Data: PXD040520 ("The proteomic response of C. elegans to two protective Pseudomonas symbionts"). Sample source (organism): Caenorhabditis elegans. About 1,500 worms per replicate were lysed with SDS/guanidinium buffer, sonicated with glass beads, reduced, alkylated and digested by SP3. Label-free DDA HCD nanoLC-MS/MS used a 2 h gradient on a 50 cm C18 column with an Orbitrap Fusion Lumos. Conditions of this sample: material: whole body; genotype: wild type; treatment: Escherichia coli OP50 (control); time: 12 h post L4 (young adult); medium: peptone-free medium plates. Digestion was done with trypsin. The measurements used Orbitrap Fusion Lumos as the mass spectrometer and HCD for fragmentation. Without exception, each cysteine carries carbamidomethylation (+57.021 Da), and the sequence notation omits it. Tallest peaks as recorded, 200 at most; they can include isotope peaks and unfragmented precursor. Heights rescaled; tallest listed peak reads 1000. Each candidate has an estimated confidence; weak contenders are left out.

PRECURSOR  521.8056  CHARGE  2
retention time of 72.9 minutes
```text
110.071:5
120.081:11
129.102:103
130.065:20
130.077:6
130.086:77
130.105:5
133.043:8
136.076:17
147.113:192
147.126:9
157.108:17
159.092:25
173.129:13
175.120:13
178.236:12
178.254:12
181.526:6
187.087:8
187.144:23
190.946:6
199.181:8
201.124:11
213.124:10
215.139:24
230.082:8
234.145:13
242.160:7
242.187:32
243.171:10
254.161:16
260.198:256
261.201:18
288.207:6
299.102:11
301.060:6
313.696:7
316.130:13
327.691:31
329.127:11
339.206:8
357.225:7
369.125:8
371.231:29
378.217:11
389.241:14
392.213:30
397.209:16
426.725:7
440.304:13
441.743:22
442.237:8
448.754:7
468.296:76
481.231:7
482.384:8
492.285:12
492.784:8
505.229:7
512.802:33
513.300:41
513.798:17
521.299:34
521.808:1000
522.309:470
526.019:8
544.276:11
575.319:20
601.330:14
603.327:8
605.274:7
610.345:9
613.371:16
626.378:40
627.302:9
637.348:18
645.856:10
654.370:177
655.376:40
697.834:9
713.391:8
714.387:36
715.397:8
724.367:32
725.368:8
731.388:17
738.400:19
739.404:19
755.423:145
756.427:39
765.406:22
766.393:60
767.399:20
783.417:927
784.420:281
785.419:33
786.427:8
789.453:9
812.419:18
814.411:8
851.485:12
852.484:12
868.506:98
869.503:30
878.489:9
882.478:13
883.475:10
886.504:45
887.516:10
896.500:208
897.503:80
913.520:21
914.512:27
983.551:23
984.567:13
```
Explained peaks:
| m/z | ion |
|---|---|
| 147.113 | y_1 +K |
| 260.198 | y_2 +I |
| 389.241 | y_3 +E |
| 575.319 | y_4 +W |
| 789.453 | y_6 +TL |
| 886.504 | y_7 +P |
| 254.161 | b_2 +RP |
| 468.296 | b_4 +TL |
| 654.370 | b_5 +W |
| 327.691 | b_5++ |
| 783.417 | b_6 +E |
| 392.213 | b_6++ |
| 896.500 | b_7 +I |
| 448.754 | b_7++ |
| 129.102 | y_1-H2O |
| 130.086 | y_1-NH3 |
| 242.187 | y_2-H2O |
| 243.171 | y_2-NH3 |
| 371.231 | y_3-H2O |
| 637.348 | b_5-NH3 |
| 765.406 | b_6-H2O |
| 766.393 | b_6-NH3 |
| 878.489 | b_7-H2O |
| 626.378 | a_5 |
| 755.423 | a_6 |
| 868.506 | a_7 |
| 512.802 | p-H2O++ |
| 513.300 | p-NH3++ |
| 521.808 | p++ |
| 187.144 | internal TL-CO |
| 215.139 | internal TL |
| 316.130 | internal WE |
| 159.092 | imm(W) |
| 261.201 | y_2 isotope |
| 513.798 | p-NH3++ isotope |
| 522.309 | p++ isotope |
| 655.376 | b_5 isotope |
| 756.427 | a_6 isotope |
| 767.399 | b_6-NH3 isotope |
| 784.420 | b_6 isotope |
| 785.419 | b_6 2nd isotope |
| 786.427 | b_6 3rd isotope |
| 869.503 | a_7 isotope |
| 897.503 | b_7 isotope |
Match: RPTLWEIK 99%
PTMs: none
Chemical formula: C49H79N13O12
Theoretical neutral mass: 1041.5971 Da
Precursor mass error: -0.4 ppm
Intensity explained: 85%
Backbone bonds with an ion: 6 of 7
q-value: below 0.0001
Protein's organism: Caenorhabditis elegans
Stretches of unproven order: T3-L4